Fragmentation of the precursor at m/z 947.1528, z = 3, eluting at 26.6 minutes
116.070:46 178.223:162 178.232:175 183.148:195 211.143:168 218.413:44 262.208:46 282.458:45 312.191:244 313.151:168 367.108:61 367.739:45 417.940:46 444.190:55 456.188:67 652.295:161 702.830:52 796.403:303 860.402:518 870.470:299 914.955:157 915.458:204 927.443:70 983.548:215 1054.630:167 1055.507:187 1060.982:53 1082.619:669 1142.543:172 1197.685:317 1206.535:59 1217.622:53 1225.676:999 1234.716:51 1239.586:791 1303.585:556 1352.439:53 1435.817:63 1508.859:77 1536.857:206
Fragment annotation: y7 (860.402) | y11 (1206.535) | y12 +P (1303.585) | y12++ (652.295) | b7 (870.470) | b8 +L (983.548) | b9 +V (1082.619) | b10 +E[Methyl] (1225.676) | b12 +PL (1435.817) | b13 +T (1536.857) | y7-CH4SO (796.403) | y8-CH4SO (927.443) | y10-CH4SO (1055.507) | y12-CH4SO (1239.586) | a9 (1054.630) | a10 (1197.685) | a13 (1508.859) | internal-PL-CO (183.148) | internal-PL (211.143) | internal-PLT (312.191) | internal-PSGA (313.151) | internal-PSGAM (444.190)
Peptide: RLLQETELVE[Methyl]PLTPSGAMPNQAQM[Oxidation]R (weak)
Precursor neutral mass: 2838.437 Da

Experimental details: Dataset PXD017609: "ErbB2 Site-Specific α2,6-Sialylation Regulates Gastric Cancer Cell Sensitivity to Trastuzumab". Taxon: Homo sapiens. Experimental condition: material: ErbB2 immunoprecipitate, gel band. Protease used: trypsin. Spectra were acquired by HCD fragmentation; the instrument was Orbitrap Fusion.